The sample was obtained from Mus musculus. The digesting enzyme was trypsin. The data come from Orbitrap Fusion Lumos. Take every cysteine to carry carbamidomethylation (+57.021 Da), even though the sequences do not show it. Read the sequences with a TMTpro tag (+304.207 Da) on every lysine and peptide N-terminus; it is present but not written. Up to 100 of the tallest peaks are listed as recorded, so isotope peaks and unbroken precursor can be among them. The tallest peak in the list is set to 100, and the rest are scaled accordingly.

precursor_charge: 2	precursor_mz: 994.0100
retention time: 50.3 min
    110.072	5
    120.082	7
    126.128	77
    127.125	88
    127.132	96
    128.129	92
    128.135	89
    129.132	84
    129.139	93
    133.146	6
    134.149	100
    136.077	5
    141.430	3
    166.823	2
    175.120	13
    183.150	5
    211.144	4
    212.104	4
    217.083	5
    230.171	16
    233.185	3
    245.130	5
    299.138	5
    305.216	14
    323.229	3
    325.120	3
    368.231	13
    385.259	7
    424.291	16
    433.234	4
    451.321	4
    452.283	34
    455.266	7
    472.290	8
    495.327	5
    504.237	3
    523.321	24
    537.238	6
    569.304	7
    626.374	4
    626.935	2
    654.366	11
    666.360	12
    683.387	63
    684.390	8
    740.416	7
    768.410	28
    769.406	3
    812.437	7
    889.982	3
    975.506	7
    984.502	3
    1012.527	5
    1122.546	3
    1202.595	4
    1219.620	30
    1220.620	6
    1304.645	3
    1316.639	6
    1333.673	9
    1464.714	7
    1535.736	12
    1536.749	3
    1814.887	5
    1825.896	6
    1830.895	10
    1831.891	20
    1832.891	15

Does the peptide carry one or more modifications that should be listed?
No, there is none to report.

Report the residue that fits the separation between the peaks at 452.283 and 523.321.
Gap: 71.038 | Match: alanine (A) | Residue mass: 71.037

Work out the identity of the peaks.
175.120 = y1 +R; 385.259 = y3 +PI; 472.290 = y4 +S; 683.387 = y6 +PN; 812.437 = y7 +E; 975.506 = y8 +Y; 1122.546 = y9 +F; 1219.620 = y10 +P; 1333.673 = y11 +N; 1464.714 = y12 +M; 1535.736 = y13 +A; 452.283 = b1 +F; 523.321 = b2 +A; 654.366 = b3 +M; 768.410 = b4 +N; 1012.527 = b6 +PF; 1304.645 = b8 +YE; 368.231 = y3-NH3; 455.266 = y4-NH3; 569.304 = y5-NH3; 666.360 = y6-NH3; 1202.595 = y10-NH3; 1316.639 = y11-NH3; 424.291 = a1; 495.327 = a2; 626.374 = a3; 740.416 = a4; 183.150 = internal PI-CO; 211.144 = internal PI; 212.104 = internal NP; 245.130 = internal PF; 299.138 = internal PNS; 537.238 = internal PFYE; 120.082 = imm. F; 136.077 = imm. Y; 305.216 = tag ion; 126.128 = reporter; 127.125 = reporter; 127.132 = reporter; 128.129 = reporter; 128.135 = reporter; 129.132 = reporter; 129.139 = reporter; 133.146 = reporter; 134.149 = reporter; 684.390 = y6 isotope; 1220.620 = y10 isotope; 1536.749 = y13 isotope

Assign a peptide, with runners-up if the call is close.
FAMNPFYEPNSPIR
Confidence: 99%
Not ruled out: n/a

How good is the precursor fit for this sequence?
The error is +3.0 ppm, given a calculated m/z of 994.0070.

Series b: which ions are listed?
b1, b2, b3, b4, b6 and b8.

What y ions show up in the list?
y1, y3, y4, y6, y7, y8, y9, y10, y11, y12 and y13.

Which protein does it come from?
Trafficking protein particle complex subunit 2 (Trappc2, Q9CQP2), residues 109 to 122; the same sequence is also encoded elsewhere (other genes: 1).